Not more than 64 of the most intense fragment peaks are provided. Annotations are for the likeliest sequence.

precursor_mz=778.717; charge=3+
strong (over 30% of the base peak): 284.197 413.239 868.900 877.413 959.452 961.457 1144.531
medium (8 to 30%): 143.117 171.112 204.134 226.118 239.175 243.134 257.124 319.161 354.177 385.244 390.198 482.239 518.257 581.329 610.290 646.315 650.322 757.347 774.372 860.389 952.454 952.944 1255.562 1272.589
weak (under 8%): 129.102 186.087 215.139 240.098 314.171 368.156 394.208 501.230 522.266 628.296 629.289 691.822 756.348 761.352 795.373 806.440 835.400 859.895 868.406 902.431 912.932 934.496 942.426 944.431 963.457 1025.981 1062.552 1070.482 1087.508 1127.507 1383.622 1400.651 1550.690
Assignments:
mz,ion
129.102,y1-H2O
143.117,a2
171.112,b2
186.087,internal-QG
204.134,y2
215.139,internal-LE-CO
226.118,internal-PQ
243.134,internal-LE
257.124,internal-QQ
284.197,b3
314.171,internal-ALE
319.161,y3
354.177,internal-PQQ
385.244,a4
390.198,y4
394.208,internal-PAPQ
413.239,b4
501.230,y5-NH3
518.257,y5
522.266,internal-PAPQQ
581.329,b6
610.290,internal-PQQQQ
629.289,y6-NH3
646.315,y6
650.322,internal-PAPQQQ
691.822,y13-H2O 2+
756.348,y14-NH3 2+
757.347,y7-NH3
774.372,y7
806.440,b8
868.406,y16-H2O 2+
868.900,y16-NH3 2+
877.413,y16 2+
902.431,y8
912.932,y17 2+
934.496,b9
942.426,y9-NH3
952.454,y18-H2O 2+
952.944,y18-NH3 2+
959.452,y9
961.457,y18 2+
1025.981,y19 2+
1062.552,b10
1070.482,y10-NH3
1087.508,y10
1127.507,y11-NH3
1144.531,y11
1255.562,y12-NH3
1272.589,y12
1383.622,y13-NH3
1400.651,y13
Suggested sequence: VALEPAPQQQQGQGQQQQADGK (prob. 99%)
PTMs: none
Formula: C96H156N32O36
Calculated mass: 2333.1360 Da
Explained intensity: 91%
Bond coverage: 18 of 21

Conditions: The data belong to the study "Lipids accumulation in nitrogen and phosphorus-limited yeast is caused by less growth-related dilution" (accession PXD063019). The study covers Yarrowia lipolytica and Rhodotorula toruloides. Sample details: strain: IFO0880; material: cells; method: label-free data-dependent acquisition, Orbitrap Fusion Lumos. Digestion: trypsin. Tandem mass spectra were obtained by HCD.